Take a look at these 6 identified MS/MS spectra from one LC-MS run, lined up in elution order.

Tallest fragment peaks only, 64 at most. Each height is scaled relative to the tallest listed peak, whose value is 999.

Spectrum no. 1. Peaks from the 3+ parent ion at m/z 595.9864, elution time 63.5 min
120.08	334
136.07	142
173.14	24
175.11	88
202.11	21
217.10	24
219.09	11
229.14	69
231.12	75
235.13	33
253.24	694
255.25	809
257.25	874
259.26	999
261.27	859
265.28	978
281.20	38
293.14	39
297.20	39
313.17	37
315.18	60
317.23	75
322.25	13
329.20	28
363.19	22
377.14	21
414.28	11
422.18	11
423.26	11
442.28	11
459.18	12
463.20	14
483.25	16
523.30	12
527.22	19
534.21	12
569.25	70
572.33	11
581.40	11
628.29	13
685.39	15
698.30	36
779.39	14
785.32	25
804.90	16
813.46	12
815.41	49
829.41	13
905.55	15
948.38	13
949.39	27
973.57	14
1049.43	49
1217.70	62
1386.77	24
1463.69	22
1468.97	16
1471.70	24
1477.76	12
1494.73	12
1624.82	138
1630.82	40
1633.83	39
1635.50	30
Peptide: (+304.21)-K(+304.21)TYSEFC(+57.02)SR [0.90]
What each peak is:
422.18	y3
569.25	y4
785.32	y6
948.38	y7
1049.43	y8
1217.70	b5
120.08	Imm-F
136.07	Imm-Y

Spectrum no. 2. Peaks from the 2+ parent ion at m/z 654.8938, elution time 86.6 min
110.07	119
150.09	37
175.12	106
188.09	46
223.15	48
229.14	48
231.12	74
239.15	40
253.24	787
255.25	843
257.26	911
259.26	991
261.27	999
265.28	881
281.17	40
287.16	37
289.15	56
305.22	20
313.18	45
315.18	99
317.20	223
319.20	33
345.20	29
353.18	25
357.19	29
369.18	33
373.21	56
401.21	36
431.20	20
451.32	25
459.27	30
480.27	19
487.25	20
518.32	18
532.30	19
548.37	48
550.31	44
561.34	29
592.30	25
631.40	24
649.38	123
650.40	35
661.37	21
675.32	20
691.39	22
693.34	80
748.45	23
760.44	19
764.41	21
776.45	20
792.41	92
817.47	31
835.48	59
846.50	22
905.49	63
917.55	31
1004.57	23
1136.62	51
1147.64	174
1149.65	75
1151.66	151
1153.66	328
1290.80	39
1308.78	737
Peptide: (+304.21)-SASVVSVISR [0.90]
What each peak is:
175.12	y1
561.34	y5
281.17	y5 2+
846.50	y8
917.55	y9
459.27	y9 2+
550.31	b3
649.38	b4
748.45	b5
835.48	b6
532.30	b3-H2O
817.47	b6-H2O
1308.78	precursor
305.22	intact tag

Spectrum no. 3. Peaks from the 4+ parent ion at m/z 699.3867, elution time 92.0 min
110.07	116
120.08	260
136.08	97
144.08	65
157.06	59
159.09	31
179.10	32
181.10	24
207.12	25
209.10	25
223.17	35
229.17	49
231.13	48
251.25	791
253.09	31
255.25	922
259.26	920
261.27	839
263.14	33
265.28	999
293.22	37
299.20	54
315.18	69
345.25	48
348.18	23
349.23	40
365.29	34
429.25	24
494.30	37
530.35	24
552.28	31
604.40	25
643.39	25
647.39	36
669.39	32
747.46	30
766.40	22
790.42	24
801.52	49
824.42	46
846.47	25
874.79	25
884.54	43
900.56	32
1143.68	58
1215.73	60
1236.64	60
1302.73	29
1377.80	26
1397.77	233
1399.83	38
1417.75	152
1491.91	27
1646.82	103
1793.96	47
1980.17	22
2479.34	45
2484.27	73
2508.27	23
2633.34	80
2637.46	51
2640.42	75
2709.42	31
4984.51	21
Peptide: (+304.21)-RQPLTSIDSDNDFVTPK(+304.21)PR [0.90]
What each peak is:
801.52	y4
1377.80	y9
790.42	y11 2+
900.56	b5
494.30	b6 2+
1302.73	b9
1417.75	b10
766.40	b11 2+
1646.82	b12
669.39	b3-NH3
1397.77	precursor 2+
120.08	Imm-F

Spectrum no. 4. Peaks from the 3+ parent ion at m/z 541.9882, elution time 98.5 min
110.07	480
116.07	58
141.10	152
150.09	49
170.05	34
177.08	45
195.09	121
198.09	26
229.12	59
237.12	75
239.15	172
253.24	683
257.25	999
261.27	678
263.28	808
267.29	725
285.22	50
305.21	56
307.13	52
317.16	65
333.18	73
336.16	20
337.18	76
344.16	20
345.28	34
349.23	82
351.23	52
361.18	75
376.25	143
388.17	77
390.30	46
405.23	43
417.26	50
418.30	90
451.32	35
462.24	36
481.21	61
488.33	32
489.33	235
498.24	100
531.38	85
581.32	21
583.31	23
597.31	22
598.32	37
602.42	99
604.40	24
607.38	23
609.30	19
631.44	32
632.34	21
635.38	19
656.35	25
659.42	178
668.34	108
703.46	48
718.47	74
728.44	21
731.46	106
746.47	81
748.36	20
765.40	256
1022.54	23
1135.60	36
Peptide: (+304.21)-ALLGSLPAVHGER [0.99]
What each peak is:
361.18	y3
498.24	y4
597.31	y5
668.34	y6
765.40	y7
1022.54	y10
376.25	b1
489.33	b2
602.42	b3
746.47	b5
344.16	y3-NH3
481.21	y4-NH3
748.36	y7-NH3
718.47	a5
462.24	internal PAVHG
110.07	Imm-H

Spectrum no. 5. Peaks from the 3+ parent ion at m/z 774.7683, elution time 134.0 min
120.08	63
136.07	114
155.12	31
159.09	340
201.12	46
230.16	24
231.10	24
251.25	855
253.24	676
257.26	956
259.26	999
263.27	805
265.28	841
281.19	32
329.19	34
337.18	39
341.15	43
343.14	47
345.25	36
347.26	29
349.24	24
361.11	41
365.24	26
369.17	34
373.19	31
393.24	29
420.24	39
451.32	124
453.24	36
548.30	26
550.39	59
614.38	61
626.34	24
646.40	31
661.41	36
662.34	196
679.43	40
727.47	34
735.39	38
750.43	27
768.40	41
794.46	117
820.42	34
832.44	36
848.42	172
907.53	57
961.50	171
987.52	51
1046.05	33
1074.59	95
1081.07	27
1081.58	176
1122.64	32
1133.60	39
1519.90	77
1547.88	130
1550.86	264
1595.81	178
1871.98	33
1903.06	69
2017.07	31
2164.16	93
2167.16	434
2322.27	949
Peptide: (+304.21)-DIISRDELFSDIYK(+304.21) [0.90]
What each peak is:
451.32	y1
614.38	y2
727.47	y3
1903.06	y13
420.24	b1
646.40	b3
1133.60	b7
1595.81	b11
1871.98	b13
2322.27	precursor
120.08	Imm-F
136.07	Imm-Y
Probably co-isolated: (+304.21)-DQNWLLQSQLDEVK(+304.21), 3+, precursor 775.43. Ions: b2 548.30, b3 662.34, y3 679.43, y4 794.46, b4 848.42, y5 907.53, b5 961.50

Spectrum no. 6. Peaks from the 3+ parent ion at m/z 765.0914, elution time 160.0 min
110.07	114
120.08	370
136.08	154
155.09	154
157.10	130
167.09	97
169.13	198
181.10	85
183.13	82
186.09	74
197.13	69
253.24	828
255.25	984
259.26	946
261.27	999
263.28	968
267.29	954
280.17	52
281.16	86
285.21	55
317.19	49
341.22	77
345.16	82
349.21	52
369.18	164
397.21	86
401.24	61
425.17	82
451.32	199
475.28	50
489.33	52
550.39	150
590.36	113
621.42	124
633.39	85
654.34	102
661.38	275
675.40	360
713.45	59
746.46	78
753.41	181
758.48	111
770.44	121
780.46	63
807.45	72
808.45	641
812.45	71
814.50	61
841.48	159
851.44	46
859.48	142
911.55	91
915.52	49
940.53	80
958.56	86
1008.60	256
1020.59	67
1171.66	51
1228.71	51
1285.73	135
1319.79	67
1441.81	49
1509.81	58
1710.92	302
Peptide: (+304.21)-EGYVLTAVEGTVGDFK(+304.21) [0.90]
What each peak is:
451.32	y1
770.44	y4
654.34	b3
753.41	b4
120.08	Imm-F
136.08	Imm-Y
Probably co-isolated: (+304.21)-LAADPSVVNLGQGLPDISPPTYVK(+304.21), 4+, precursor 765.68. Ions: b2 489.33, y2 550.39, b4 675.40, y3 713.45, y4 814.50, b6 859.48, y5 911.55, b7 958.56, y6 1008.60

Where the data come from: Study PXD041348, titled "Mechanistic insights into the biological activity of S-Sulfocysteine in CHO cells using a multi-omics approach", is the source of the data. The sample originates from Cricetulus griseus. Proteolytic enzyme: trypsin. Mass spectrometer used: timsTOF Pro.